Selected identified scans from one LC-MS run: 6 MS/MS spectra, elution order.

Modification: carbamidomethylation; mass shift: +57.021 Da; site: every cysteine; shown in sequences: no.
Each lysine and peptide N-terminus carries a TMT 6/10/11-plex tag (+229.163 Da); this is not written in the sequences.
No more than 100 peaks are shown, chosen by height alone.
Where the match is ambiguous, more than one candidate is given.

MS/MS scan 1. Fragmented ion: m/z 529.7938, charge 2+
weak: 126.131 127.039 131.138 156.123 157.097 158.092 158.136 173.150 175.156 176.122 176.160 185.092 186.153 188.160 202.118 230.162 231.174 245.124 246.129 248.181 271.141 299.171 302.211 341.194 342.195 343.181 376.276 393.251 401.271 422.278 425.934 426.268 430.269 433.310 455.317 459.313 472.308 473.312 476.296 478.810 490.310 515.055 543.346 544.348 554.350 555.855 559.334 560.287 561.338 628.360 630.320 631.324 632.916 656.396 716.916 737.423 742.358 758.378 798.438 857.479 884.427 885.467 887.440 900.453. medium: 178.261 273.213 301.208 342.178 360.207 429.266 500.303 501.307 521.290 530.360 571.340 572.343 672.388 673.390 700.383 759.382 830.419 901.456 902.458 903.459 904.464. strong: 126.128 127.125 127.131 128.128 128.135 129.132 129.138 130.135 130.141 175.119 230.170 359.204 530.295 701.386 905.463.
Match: AQAAEPSR - 98%
Calculated mass: 1057.5719 Da
Precursor mass error: +1.1 ppm
Order not fixed by the main ion series: P6-S7
Explained peaks: 175.119 -> y1 | 359.204 -> y3 | 630.320 -> y6 | 758.378 -> y7 | 301.208 -> b1 | 429.266 -> b2 | 500.303 -> b3 | 571.340 -> b4 | 700.383 -> b5 | 158.092 -> y1-NH3 | 245.124 -> y2-NH3 | 341.194 -> y3-H2O | 342.178 -> y3-NH3 | 271.141 -> y5-H2O++ | 273.213 -> a1 | 401.271 -> a2 | 472.308 -> a3 | 543.346 -> a4 | 672.388 -> a5 | 230.170 -> cleaved tag | 126.128 -> reporter | 126.131 -> reporter | 127.125 -> reporter | 127.131 -> reporter | 128.128 -> reporter | 128.135 -> reporter | 129.132 -> reporter | 129.138 -> reporter | 130.135 -> reporter | 130.141 -> reporter | 131.138 -> reporter | 176.122 -> y1 13C | 231.174 -> cleaved tag 13C | 246.129 -> y2-NH3 13C | 302.211 -> b1 13C | 343.181 -> y3-NH3 13C | 360.207 -> y3 13C | 430.269 -> b2 13C | 473.312 -> a3 13C

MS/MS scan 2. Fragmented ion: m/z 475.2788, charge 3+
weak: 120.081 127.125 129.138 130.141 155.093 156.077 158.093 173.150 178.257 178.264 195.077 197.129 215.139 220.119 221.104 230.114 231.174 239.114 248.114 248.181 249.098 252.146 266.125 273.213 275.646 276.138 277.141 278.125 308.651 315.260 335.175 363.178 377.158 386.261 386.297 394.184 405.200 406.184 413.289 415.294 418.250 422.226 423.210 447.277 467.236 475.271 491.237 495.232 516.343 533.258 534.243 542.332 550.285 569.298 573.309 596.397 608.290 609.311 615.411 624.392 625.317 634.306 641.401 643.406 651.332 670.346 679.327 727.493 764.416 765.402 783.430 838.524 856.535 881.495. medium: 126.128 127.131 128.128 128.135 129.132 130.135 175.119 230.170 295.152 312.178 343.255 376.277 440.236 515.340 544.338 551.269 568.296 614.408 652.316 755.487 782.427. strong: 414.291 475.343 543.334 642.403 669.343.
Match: LAEVLTQQHR - 99%
Calculated mass: 1422.8146 Da
Precursor mass error: -0.0 ppm
Order not fixed by the main ion series: none
Explained peaks: 175.119 -> y1 | 312.178 -> y2 | 440.236 -> y3 | 568.296 -> y4 | 669.343 -> y5 | 335.175 -> y5++ | 782.427 -> y6 | 881.495 -> y7 | 343.255 -> b1 | 414.291 -> b2 | 543.334 -> b3 | 642.403 -> b4 | 755.487 -> b5 | 856.535 -> b6 | 158.093 -> y1-NH3 | 295.152 -> y2-NH3 | 422.226 -> y3-H2O | 423.210 -> y3-NH3 | 550.285 -> y4-H2O | 551.269 -> y4-NH3 | 276.138 -> y4-NH3++ | 651.332 -> y5-H2O | 652.316 -> y5-NH3 | 764.416 -> y6-H2O | 765.402 -> y6-NH3 | 624.392 -> b4-H2O | 838.524 -> b6-H2O | 315.260 -> a1 | 386.297 -> a2 | 515.340 -> a3 | 614.408 -> a4 | 727.493 -> a5 | 197.129 -> internal LT-H2O | 215.139 -> internal LT | 230.114 -> internal TQ | 266.125 -> internal QH | 394.184 -> internal QQH | 495.232 -> internal TQQH | 230.170 -> cleaved tag | 126.128 -> reporter | 127.125 -> reporter | 127.131 -> reporter | 128.128 -> reporter | 128.135 -> reporter | 129.132 -> reporter | 129.138 -> reporter | 130.135 -> reporter | 130.141 -> reporter | 231.174 -> cleaved tag 13C | 415.294 -> b2 13C | 516.343 -> a3 13C | 544.338 -> b3 13C | 569.298 -> y4 13C | 615.411 -> a4 13C | 643.406 -> b4 13C | 670.346 -> y5 13C | 783.430 -> y6 13C

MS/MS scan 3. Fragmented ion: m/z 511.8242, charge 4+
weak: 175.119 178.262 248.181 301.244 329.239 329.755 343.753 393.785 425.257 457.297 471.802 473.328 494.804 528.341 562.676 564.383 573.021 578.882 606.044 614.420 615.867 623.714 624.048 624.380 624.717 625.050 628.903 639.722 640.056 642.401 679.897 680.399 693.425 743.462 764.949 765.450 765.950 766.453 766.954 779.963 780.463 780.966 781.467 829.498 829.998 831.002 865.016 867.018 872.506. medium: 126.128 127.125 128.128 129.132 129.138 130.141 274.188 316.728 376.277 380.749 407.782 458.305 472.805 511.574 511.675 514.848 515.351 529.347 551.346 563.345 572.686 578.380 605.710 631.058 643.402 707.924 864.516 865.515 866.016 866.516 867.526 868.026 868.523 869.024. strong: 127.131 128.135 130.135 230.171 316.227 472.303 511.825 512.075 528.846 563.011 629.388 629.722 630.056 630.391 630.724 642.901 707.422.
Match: VKQELVEEVRK - 99%
Calculated mass: 2043.2661 Da
Precursor mass error: +0.8 ppm
Order not fixed by the main ion series: V9-R10
Explained peaks: 376.277 -> y1 | 316.227 -> y3++ | 380.749 -> y4++ | 494.804 -> y6++ | 551.346 -> y7++ | 615.867 -> y8++ | 679.897 -> y9++ | 572.686 -> y10+++ | 329.239 -> b1 | 343.753 -> b2++ | 407.782 -> b3++ | 472.303 -> b4++ | 528.846 -> b5++ | 578.380 -> b6++ | 642.901 -> b7++ | 707.422 -> b8++ | 515.351 -> y2-NH3 | 614.420 -> y3-NH3 | 743.462 -> y4-NH3 | 872.506 -> y5-NH3 | 301.244 -> a1 | 511.825 -> parent++++ | 230.171 -> cleaved tag | 126.128 -> reporter | 127.125 -> reporter | 127.131 -> reporter | 128.128 -> reporter | 128.135 -> reporter | 129.132 -> reporter | 129.138 -> reporter | 130.135 -> reporter | 130.141 -> reporter | 316.728 -> y3++ 13C | 472.805 -> b4++ 13C | 512.075 -> parent++++ 13C | 529.347 -> b5++ 13C | 573.021 -> y10+++ 13C | 578.882 -> b6++ 13C | 643.402 -> b7++ 13C | 680.399 -> y9++ 13C | 707.924 -> b8++ 13C

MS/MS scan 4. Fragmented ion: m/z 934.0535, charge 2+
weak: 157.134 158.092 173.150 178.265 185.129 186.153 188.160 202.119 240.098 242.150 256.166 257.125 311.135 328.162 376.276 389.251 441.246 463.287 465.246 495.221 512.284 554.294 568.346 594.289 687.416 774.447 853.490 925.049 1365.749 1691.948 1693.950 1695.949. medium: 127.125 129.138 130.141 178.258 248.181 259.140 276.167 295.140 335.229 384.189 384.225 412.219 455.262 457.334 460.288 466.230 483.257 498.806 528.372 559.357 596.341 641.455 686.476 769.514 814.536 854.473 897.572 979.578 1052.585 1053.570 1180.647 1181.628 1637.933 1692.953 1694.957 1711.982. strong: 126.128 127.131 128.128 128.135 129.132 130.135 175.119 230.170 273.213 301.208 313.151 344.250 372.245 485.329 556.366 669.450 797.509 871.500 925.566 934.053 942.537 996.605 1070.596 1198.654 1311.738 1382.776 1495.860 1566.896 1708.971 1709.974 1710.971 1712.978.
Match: AALALQQAPSQVAITR - 99%
Calculated mass: 1866.0890 Da
Precursor mass error: +1.9 ppm
Order not fixed by the main ion series: none
Explained peaks: 175.119 -> y1 | 276.167 -> y2 | 389.251 -> y3 | 460.288 -> y4 | 559.357 -> y5 | 687.416 -> y6 | 774.447 -> y7 | 871.500 -> y8 | 942.537 -> y9 | 1070.596 -> y10 | 1198.654 -> y11 | 1311.738 -> y12 | 1382.776 -> y13 | 1495.860 -> y14 | 1566.896 -> y15 | 301.208 -> b1 | 372.245 -> b2 | 485.329 -> b3 | 556.366 -> b4 | 669.450 -> b5 | 797.509 -> b6 | 925.566 -> b7 | 996.605 -> b8 | 158.092 -> y1-NH3 | 259.140 -> y2-NH3 | 853.490 -> y8-H2O | 854.473 -> y8-NH3 | 1052.585 -> y10-H2O | 1053.570 -> y10-NH3 | 1180.647 -> y11-H2O | 1181.628 -> y11-NH3 | 1365.749 -> y13-NH3 | 979.578 -> b8-NH3 | 273.213 -> a1 | 344.250 -> a2 | 457.334 -> a3 | 528.372 -> a4 | 641.455 -> a5 | 769.514 -> a6 | 897.572 -> a7 | 925.049 -> parent-H2O++ | 934.053 -> parent++ | 157.134 -> internal AL-CO | 185.129 -> internal AL | 242.150 -> internal LQ | 256.166 -> internal ALA | 257.125 -> internal QQ | 295.140 -> internal PSQ-H2O | 313.151 -> internal PSQ | 328.162 -> internal QQA | 384.189 -> internal QAPS | 412.219 -> internal PSQV | 441.246 -> internal ALQQ | 483.257 -> internal PSQVA | 596.341 -> internal PSQVAI | 230.170 -> cleaved tag | 126.128 -> reporter | 127.125 -> reporter | 127.131 -> reporter | 128.128 -> reporter | 128.135 -> reporter | 129.132 -> reporter | 129.138 -> reporter | 130.135 -> reporter | 130.141 -> reporter

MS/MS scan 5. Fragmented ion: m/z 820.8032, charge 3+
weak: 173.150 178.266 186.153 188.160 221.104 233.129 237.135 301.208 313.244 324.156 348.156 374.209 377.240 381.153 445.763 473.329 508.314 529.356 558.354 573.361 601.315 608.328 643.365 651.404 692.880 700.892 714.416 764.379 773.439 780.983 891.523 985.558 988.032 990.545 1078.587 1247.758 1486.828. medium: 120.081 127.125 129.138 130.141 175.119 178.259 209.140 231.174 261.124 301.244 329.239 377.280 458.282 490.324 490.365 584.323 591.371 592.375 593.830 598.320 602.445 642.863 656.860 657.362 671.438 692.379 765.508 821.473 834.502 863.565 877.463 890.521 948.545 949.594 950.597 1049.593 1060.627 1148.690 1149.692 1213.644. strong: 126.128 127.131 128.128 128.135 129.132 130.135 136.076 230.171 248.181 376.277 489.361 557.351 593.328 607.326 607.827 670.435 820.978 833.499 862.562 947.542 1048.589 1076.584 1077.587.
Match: VEVLYGGEHVAQSPYILK - 99%
Calculated mass: 2459.3830 Da
Precursor mass error: +1.9 ppm
Order not fixed by the main ion series: none
Explained peaks: 376.277 -> y1 | 489.361 -> y2 | 602.445 -> y3 | 765.508 -> y4 | 862.562 -> y5 | 949.594 -> y6 | 1148.690 -> y8 | 1247.758 -> y9 | 329.239 -> b1 | 458.282 -> b2 | 557.351 -> b3 | 670.435 -> b4 | 833.499 -> b5 | 890.521 -> b6 | 947.542 -> b7 | 1076.584 -> b8 | 1213.644 -> b9 | 607.326 -> b9++ | 656.860 -> b10++ | 692.379 -> b11++ | 1060.627 -> y7-NH3 | 598.320 -> b9-H2O++ | 301.244 -> a1 | 529.356 -> a3 | 1048.589 -> a8 | 209.140 -> internal HV-CO | 233.129 -> internal PY-CO | 237.135 -> internal HV | 261.124 -> internal PY | 348.156 -> internal SPY | 374.209 -> internal PYI | 381.153 -> internal GGEH | 136.076 -> Y immonium | 230.171 -> cleaved tag | 126.128 -> reporter | 127.125 -> reporter | 127.131 -> reporter | 128.128 -> reporter | 128.135 -> reporter | 129.132 -> reporter | 129.138 -> reporter | 130.135 -> reporter | 130.141 -> reporter | 231.174 -> cleaved tag 13C | 377.280 -> y1 13C | 490.365 -> y2 13C | 558.354 -> b3 13C | 607.827 -> b9++ 13C | 608.328 -> b9++ 13C2 | 657.362 -> b10++ 13C | 671.438 -> b4 13C | 692.880 -> b11++ 13C | 834.502 -> b5 13C | 863.565 -> y5 13C | 891.523 -> b6 13C | 948.545 -> b7 13C | 950.597 -> y6 13C | 1049.593 -> a8 13C | 1077.587 -> b8 13C | 1078.587 -> b8 13C2 | 1149.692 -> y8 13C

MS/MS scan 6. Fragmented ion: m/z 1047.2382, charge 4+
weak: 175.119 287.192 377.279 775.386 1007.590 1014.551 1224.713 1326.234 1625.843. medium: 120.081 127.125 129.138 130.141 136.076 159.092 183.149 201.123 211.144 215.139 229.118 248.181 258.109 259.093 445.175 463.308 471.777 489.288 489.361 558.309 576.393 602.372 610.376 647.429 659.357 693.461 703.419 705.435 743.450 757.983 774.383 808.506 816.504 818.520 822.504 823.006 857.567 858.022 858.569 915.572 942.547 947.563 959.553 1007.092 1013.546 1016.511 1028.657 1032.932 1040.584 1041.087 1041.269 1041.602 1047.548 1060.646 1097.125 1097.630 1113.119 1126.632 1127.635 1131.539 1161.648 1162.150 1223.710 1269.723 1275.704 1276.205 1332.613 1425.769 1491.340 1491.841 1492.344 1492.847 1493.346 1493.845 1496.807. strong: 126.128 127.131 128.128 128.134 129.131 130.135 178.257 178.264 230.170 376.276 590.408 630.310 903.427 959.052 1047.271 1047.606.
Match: GGVDTDELDSNVDDWEEETIEFFVTEEIIPLGSQE - 90%
Calculated mass: 4184.9164 Da
Precursor mass error: +1.7 ppm
Order not fixed by the main ion series: G2-D4, S10-N11, V12-I29, P30-E35
Explained peaks: 630.310 -> y6 | 287.192 -> b1 | 558.309 -> b4 | 659.357 -> b5 | 774.383 -> b6 | 903.427 -> b7 | 1016.511 -> b8 | 1131.539 -> b9 | 1332.613 -> b11 | 258.109 -> y2-H2O | 259.093 -> y2-NH3 | 120.081 -> F immonium | 159.092 -> W immonium | 230.170 -> cleaved tag | 126.128 -> reporter | 127.125 -> reporter | 127.131 -> reporter | 128.128 -> reporter | 128.134 -> reporter | 129.131 -> reporter | 129.138 -> reporter | 130.135 -> reporter | 130.141 -> reporter | 775.386 -> b6 13C
Probably mixed in: GTTITLVLKEEASDYLELDTIK/3 at m/z 1047.27, with 376.276 -> y1 | 489.288 -> b3 | 489.361 -> y2 | 590.408 -> y3 | 602.372 -> b4 | 703.419 -> b5 | 705.435 -> y4 | 816.504 -> b6 | 818.520 -> y5 | 915.572 -> b7 | 947.563 -> y6 | 1028.657 -> b8 | 1060.646 -> y7 | 1223.710 -> y8 | 1425.769 -> y10 | 1496.807 -> y11 | 1625.843 -> y12

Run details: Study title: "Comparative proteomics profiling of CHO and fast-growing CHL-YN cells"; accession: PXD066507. The biological material was derived from Cricetulus griseus. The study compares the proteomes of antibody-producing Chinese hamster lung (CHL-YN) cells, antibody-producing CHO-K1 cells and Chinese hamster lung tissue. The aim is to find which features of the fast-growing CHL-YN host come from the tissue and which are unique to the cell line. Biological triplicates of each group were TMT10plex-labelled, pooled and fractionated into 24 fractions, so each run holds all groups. Proteins were proteolysed with trypsin. Fragmentation was carried out by HCD, with Orbitrap Fusion Lumos as the instrument.